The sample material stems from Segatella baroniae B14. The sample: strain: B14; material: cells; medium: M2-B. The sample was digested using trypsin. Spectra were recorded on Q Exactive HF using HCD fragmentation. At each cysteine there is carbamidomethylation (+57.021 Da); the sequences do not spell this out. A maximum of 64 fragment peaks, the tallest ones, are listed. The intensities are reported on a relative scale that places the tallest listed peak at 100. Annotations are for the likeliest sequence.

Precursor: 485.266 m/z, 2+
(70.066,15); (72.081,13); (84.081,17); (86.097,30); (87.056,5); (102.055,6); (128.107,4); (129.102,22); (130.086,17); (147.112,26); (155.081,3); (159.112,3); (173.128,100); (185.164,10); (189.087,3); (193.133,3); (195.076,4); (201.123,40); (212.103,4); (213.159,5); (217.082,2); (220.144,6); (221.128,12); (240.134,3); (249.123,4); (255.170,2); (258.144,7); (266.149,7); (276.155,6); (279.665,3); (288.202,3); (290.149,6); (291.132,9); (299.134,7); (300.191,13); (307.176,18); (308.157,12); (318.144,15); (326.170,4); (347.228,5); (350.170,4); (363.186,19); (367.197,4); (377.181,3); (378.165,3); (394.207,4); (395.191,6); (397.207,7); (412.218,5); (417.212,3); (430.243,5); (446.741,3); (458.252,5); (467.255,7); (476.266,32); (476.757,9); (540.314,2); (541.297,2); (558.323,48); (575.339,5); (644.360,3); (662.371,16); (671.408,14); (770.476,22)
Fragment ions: no assignments
Suggested sequence: unknown
Measured neutral mass: 968.517 Da